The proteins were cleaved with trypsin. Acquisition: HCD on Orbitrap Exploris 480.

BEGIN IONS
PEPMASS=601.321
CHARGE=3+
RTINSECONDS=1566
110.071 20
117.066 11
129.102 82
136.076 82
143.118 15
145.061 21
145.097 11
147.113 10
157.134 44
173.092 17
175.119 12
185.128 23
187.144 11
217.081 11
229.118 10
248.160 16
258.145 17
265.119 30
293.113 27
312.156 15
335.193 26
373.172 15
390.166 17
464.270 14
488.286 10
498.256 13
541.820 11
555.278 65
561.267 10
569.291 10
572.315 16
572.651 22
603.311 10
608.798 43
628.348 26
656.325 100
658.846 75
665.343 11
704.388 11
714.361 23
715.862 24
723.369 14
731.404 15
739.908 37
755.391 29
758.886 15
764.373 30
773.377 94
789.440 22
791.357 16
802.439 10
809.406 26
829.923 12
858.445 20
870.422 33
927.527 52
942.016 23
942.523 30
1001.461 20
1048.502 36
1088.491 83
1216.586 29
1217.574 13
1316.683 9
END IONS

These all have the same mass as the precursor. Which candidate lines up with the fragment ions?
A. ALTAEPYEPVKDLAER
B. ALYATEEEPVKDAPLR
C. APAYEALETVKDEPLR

Best fit: A
The counts of b and y ions that match are 12 for A, 3 for B and 1 for C.

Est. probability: 90%
Ions assigned:
136.076: Imm-Y
157.134: a_2
175.119: y_1
185.128: b_2
390.166: internal-EPY
464.270: y_8^2
488.286: y_4
603.311: y_5
658.846: y_11^2
723.369: y_12^2
731.404: y_6
758.886: y_13^2
809.406: y_14^2
927.527: y_8
1316.683: y_11
Further peaks fit a co-eluting peptide: SGIDTIKSMDVTGYSTK/3 at m/z 601.63, with b_2 145.061, y_1 147.113, y_2 248.160, b_3 258.145, y_3 335.193, b_4 373.172, y_4 498.256, y_5 555.278, y_6 656.325, y_7 755.391, y_8 870.422, y_9 1001.461, b_10 1048.502, y_10 1088.491, y_11 1216.586